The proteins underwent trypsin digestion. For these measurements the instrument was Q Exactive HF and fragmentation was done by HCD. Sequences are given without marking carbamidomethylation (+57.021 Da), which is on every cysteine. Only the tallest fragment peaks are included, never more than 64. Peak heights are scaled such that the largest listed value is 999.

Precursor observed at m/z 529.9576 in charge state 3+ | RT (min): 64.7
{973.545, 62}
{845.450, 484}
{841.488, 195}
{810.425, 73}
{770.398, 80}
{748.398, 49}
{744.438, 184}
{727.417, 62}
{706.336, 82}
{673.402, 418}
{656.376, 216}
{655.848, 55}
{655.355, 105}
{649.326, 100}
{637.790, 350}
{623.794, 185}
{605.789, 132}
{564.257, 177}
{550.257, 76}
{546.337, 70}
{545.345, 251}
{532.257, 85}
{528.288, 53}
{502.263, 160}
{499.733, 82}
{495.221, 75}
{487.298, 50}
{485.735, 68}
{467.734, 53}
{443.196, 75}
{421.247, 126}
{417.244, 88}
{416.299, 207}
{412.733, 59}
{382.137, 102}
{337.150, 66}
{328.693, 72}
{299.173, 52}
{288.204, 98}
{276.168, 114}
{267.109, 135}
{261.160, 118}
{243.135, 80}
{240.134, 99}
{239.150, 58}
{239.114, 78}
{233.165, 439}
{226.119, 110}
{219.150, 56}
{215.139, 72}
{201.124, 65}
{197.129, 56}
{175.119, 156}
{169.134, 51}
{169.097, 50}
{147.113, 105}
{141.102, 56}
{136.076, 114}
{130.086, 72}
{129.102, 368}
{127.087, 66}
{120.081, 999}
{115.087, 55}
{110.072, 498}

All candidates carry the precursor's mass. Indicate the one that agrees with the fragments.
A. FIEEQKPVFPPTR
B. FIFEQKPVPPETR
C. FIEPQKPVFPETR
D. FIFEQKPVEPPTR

Best fit: C

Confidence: 99%
Interpreted peaks:
175.119  y1
276.168  y2
502.263  y4
649.326  y5
748.398  y6
845.450  y7
973.545  y8
261.160  b2
655.355  y11-H2O 2+
655.848  y11-NH3 2+
233.165  a2
120.081  F immonium